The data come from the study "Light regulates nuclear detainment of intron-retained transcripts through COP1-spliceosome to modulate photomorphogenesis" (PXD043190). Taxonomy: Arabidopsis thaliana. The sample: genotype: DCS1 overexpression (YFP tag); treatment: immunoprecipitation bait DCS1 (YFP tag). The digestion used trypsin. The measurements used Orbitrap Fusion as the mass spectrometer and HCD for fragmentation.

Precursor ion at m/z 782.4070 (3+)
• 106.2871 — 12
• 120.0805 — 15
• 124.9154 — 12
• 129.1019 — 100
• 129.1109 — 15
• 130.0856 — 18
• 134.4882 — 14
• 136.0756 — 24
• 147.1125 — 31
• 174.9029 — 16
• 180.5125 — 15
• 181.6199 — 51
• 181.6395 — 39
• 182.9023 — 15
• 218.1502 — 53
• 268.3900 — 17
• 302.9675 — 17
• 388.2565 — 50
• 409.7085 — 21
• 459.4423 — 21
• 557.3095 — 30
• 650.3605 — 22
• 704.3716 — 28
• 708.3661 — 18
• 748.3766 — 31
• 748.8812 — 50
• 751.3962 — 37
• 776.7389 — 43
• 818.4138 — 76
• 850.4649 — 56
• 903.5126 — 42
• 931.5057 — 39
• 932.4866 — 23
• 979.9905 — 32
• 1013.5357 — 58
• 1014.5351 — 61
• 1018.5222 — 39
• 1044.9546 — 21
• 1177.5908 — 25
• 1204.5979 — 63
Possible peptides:
  ASREIFNISGEKYVTFDGLAK: near certain
Formula: C106H165N27O33
Theoretical neutral mass: 2344.2063 Da
Precursor error: -3.0 ppm
Matched intensity: 70%
Cleavages seen: 13 of 20
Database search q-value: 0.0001
Order taken from the database: A1-I5, G10-E11, F16-D17, G18-L19
Annotation: F immonium 120.0805; y1-H2O 129.1019; y1-NH3 130.0856; Y immonium 136.0756; y1 147.1125; y2 218.1502; y4 388.2565; b7++ 409.7085; b5 557.3095; y6 650.3605; b6 704.3716; b13++ 748.3766; b13++ M+1 748.8812; y7 751.3962; precursor-NH3+++ 776.7389; b7 818.4138; y8 850.4649; b8 931.5057; y9 1013.5357; y9 M+1 1014.5351; b9 1018.5222; b11 1204.5979